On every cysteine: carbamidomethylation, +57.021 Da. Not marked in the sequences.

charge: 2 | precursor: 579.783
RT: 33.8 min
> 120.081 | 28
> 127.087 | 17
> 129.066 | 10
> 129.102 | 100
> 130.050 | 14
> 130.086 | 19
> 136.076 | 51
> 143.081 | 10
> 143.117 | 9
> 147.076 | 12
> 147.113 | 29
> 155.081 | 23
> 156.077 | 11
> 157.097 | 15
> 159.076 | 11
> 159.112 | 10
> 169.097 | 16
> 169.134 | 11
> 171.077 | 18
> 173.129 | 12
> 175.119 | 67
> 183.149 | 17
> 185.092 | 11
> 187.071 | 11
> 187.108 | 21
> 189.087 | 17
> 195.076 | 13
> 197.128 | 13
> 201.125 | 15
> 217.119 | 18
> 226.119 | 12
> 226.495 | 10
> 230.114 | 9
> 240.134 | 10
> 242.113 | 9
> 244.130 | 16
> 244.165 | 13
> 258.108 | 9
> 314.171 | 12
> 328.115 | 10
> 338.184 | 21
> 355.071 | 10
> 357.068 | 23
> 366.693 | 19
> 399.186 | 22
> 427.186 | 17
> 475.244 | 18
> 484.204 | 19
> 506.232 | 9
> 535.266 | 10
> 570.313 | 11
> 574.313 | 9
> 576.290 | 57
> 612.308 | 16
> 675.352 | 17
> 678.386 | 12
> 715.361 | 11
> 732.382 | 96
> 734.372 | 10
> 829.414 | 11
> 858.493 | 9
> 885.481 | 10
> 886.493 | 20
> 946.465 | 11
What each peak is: Y immonium 136.076; y1 175.119; a2 185.092; b2-H2O 195.076; b3 328.115; y2 338.184; y6²⁺ 366.693; a4 399.186; b4 427.186; y3 475.244; b5 484.204; y4 576.290; y5 675.352; y6-NH3 715.361; y6 732.382; y8 946.465
Ranking:
1. (pyro)-QTDVGVTHYR (confident, 99%)
Mods: cyclisation to pyroglutamate on the N-terminus; Chemical formula: C50H75N15O17

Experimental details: The sample derives from Sporothrix sp. The proteins were cleaved with trypsin. Note that the data were acquired on Orbitrap Exploris 480 with HCD fragmentation.